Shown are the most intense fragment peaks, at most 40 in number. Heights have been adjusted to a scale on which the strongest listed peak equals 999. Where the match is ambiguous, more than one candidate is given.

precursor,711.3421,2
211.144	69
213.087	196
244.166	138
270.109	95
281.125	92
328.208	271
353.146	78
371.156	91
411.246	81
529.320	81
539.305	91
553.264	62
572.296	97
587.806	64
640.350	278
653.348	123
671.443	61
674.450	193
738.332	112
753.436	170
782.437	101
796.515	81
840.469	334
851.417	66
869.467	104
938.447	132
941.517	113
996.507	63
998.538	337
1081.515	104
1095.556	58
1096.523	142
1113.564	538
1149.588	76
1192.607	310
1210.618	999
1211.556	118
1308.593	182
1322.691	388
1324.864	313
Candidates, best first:
1) LPDGTSLTQT(ph)FR(+6) (95%)
2) LPDGTSLT(ph)QTFR(+6) (5%)
These differ only in where the modification sits.
Modified residues: phosphorylation on T10 and a heavy SILAC label on R12; Chemical formula: C52[13C]6H95N16O23P; Calculated monoisotopic mass: 1420.6695 Da; Mass error: +0.1 ppm; Intensity explained: 65%; Bonds covered: 7 of 11; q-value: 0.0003; From protein: UBX domain-containing protein 1 (UBXN1, Q04323); Protein positions: 220-231; Measured neutral mass: 1420.670 Da; Order not shown by the fragments: G4-T5, T8-T10, F11-R12
Fragment assignments (first sequence): y2 = 328.208 | y5 = 738.332 | y6 = 851.417 | y7 = 938.447 | y9 = 1096.523 | y10 = 1211.556 | y11 = 1308.593 | b2 = 211.144 | y3-H3PO4 = 411.246 | y4-H3PO4 = 539.305 | y5-H3PO4 = 640.350 | y6-H3PO4 = 753.436 | y7-H3PO4 = 840.469 | y8-H3PO4 = 941.517 | y9-H3PO4 = 998.538 | y10-H3PO4 = 1113.564 | y11-H3PO4 = 1210.618 | b6-H2O = 553.264 | b10-H3PO4 = 996.507 | internal-PD = 213.087 | internal-PDG = 270.109 | internal-PDGT = 371.156

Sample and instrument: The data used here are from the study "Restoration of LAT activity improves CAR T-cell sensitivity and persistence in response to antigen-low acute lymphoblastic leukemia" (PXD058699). Organism: Homo sapiens. Protein cleavage by trypsin. Instrument used: Q Exactive HF-X. Charge deconvolution was applied to those fragments whose charge was readable.